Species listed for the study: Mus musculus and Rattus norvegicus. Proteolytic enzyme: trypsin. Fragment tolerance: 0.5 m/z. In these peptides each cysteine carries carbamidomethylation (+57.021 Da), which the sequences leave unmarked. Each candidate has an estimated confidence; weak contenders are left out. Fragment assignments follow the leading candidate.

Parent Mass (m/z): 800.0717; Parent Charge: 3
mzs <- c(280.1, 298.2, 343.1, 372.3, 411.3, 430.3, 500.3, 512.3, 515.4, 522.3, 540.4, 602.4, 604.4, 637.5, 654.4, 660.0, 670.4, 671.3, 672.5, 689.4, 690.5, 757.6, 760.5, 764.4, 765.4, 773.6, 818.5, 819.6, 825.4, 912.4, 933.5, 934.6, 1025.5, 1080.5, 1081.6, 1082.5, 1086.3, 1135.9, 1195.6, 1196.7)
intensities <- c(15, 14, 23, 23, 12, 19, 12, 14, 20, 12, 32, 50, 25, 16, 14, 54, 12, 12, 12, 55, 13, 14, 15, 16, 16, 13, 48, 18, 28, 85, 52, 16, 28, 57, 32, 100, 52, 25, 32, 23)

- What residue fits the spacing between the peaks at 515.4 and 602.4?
  The observed gap, 87.0, agrees with the residue mass of serine (S), 87.0.

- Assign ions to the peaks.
  515.4 (y5); 602.4 (y6); 689.4 (y7); 818.5 (y8); 933.5 (y9); 1080.5 (y10); 1195.6 (y11); 1086.3 (y19^2); 1135.9 (y20^2); 757.6 (y20^3); 660.0 (b11^2); 672.5 (y7-17); 411.3 (b4-18); 690.5 (y7+i); 819.6 (y8+i); 934.6 (y9+i); 1081.6 (y10+i); 1196.7 (y11+i)

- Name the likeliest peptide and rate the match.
  - KVNSQRFETIDFDESSGAVLR - firm

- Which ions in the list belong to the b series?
  b11.

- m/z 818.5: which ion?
  Peak at m/z 818.5, assigned y8: the last 8 residues (ESSGAVLR), charge 1+.